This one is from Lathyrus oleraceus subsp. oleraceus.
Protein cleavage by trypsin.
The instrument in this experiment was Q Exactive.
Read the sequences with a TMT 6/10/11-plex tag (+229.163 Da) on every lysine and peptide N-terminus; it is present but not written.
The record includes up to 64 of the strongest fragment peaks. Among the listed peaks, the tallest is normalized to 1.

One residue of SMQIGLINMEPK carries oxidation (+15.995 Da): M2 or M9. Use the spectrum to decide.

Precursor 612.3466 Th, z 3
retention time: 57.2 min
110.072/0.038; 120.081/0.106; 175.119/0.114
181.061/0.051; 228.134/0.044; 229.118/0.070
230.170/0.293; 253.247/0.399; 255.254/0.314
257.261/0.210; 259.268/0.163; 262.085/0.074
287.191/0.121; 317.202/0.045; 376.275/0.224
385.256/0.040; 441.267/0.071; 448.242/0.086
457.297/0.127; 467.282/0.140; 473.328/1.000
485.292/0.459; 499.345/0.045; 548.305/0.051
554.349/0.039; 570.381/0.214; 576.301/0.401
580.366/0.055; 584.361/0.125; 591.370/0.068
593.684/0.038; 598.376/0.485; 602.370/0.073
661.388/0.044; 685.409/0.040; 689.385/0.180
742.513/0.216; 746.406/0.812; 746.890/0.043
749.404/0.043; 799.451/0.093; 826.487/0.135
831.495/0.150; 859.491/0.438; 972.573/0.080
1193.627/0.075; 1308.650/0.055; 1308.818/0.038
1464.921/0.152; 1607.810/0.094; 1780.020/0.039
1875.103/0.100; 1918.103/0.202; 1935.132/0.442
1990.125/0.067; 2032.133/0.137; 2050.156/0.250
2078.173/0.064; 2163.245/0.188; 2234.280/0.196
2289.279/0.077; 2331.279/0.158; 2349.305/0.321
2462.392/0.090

b3 at 576.301, b5 at 746.406 and b6 at 859.491 will fit M9 but will not fit M2. It sits on M9: SMQIGLINM[Oxidation]EPK.

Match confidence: 0.99
Assigned peaks:
mz,ion
230.17,cleaved tag
317.20,b1
376.28,y1
448.24,b2
473.33,y2
548.31,a3
576.30,b3
584.36,y3-H2O
602.37,y3
661.39,a4
685.41,y4-CH4SO
689.39,b4
746.41,b5
749.40,y4
799.45,y5-CH4SO
831.50,a6
859.49,b6
972.57,b7